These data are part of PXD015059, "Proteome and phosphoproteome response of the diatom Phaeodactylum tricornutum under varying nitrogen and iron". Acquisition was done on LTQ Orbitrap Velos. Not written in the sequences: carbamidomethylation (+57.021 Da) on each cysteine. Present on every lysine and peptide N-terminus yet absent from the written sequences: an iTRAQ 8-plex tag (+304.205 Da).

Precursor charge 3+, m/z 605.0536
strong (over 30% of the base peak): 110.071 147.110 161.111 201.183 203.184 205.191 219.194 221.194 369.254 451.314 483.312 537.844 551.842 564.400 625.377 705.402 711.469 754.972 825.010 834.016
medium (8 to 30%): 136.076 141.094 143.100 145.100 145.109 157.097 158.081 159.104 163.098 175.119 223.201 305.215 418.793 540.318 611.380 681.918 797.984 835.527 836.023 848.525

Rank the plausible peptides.
KVEHFIK
Probability: 0.99

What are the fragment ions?
110.071 is imm(H) | 305.215 is cleaved tag | 369.254 is b1(2+) | 418.793 is b2(2+) | 451.314 is y1 | 483.312 is b3(2+) | 551.842 is b4(2+) | 564.400 is y2 | 625.377 is b5(2+) | 681.918 is b6(2+) | 711.469 is y3 | 848.525 is y4

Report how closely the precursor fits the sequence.
From the calculated m/z, 605.0536, an error of 0.0 ppm follows.

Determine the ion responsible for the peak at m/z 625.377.
m/z 625.377: b5(2+), the first 5 residues (KVEHF), charge 2+.